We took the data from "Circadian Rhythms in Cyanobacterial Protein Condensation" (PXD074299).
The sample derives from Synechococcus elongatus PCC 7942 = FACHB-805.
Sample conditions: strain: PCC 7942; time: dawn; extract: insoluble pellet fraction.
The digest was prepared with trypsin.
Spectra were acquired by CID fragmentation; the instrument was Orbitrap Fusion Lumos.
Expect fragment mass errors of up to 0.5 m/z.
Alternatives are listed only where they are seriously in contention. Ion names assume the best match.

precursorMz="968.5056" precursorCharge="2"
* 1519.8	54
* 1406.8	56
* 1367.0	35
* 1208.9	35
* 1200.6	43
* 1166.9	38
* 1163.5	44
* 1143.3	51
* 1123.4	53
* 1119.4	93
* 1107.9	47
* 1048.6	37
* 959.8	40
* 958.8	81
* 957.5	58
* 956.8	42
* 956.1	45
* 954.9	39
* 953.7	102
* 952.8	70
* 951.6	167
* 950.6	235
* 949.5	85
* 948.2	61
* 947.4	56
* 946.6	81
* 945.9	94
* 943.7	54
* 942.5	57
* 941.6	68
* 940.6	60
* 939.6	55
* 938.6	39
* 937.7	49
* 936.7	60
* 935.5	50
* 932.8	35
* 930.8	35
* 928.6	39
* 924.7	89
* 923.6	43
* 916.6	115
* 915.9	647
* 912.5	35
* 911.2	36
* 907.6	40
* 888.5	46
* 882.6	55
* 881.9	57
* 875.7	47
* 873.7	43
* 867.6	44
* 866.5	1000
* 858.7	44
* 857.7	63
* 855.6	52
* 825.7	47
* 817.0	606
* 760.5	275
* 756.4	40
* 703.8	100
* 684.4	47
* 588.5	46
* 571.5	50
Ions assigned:
m/z 1048.6: y10
m/z 1119.4: y11
m/z 588.5: b3
m/z 888.5: b7
m/z 1163.5: b9
m/z 1406.8: b12
m/z 1519.8: b13
Likeliest peptide: [+229.1629]-NMITGAAQM[+15.9949]DGAILVVS
Match confidence: 0.80
Other possibilities: none found